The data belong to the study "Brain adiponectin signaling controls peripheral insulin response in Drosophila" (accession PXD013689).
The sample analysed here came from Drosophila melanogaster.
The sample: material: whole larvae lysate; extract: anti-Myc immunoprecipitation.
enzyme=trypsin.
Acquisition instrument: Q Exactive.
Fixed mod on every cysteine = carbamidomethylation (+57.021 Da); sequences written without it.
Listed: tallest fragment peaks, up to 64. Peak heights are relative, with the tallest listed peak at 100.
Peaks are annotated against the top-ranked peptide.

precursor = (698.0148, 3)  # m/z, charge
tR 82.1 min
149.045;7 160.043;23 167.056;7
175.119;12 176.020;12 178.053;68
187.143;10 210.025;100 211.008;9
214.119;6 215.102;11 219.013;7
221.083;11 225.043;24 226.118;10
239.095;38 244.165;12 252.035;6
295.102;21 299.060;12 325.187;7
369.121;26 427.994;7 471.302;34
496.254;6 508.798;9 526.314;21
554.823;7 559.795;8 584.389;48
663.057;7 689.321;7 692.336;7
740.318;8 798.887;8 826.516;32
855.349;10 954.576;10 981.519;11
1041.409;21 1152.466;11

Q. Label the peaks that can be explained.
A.
  244.165 y2
  471.302 y4
  584.389 y5
  826.516 y7
  954.576 y8
  526.314 y9++
  554.823 y10++
  798.887 y14++
  496.254 b4
  740.318 b6
  855.349 b7
  1041.409 b9
  692.336 precursor-NH3+++

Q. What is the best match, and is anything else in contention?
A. [-17.0265]-QQKQDEDEGPQELLARPK [99%]

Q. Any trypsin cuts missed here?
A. 1 found, after K3.

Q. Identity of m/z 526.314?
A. The ion at m/z 526.314 is y9++, corresponding to the last 9 residues (PQELLARPK), charge 2+.

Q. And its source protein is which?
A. ATP-binding cassette sub-family F member 1 (Dmel\CG1703, Q9VYW4), residues 638 to 655 (other genes whose proteins hold it: 1).